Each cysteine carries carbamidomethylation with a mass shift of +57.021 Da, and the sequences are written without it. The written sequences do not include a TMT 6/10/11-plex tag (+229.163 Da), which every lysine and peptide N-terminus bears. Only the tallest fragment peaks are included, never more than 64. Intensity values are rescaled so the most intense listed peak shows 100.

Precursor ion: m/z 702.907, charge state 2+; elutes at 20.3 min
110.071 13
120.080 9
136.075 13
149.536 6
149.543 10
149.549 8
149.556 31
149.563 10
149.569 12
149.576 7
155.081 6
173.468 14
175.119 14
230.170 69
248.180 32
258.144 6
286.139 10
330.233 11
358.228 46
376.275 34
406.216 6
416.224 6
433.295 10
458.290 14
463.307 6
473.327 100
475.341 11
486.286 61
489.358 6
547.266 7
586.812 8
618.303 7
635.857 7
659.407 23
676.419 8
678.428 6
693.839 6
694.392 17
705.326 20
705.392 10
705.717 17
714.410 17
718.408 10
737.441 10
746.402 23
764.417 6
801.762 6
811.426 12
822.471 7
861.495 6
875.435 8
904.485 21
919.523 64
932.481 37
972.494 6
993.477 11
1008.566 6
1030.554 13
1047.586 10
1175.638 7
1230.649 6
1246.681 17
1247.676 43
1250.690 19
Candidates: {"QQPYWPK": "confident"}
PTMs: only the fixed ones; Elemental formula: C62[13C]8H103N13[15N]2O15; Explained intensity: 53%; Bonds covered: 6 of 6; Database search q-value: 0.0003; Organism: Chaetomium thermophilum; Precursor neutral mass: 1403.799 Da
Explained peaks: 136.075 -> Y immonium; 230.170 -> tag ion; 330.233 -> a1; 358.228 -> b1; 376.275 -> y1; 458.290 -> a2; 473.327 -> y2; 486.286 -> b2; 659.407 -> y3; 694.392 -> precursor-NH3++; 718.408 -> a4; 746.402 -> b4; 822.471 -> y4; 904.485 -> a5; 919.523 -> y5; 932.481 -> b5; 1030.554 -> y6-NH3; 1047.586 -> y6

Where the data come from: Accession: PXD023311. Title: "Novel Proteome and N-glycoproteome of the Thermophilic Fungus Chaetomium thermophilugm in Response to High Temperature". Sample from Thermochaetoides thermophila. Conditions of this sample: strain: CGMCC 3.17990; material: mycelium; medium: CCM medium; time: 3 days growth; temperature: 30, 50 and 55 °C mixed in one TMT set; fraction: 1. Proteolysis was carried out with trypsin. Instrument and fragmentation method: Q Exactive Plus, HCD.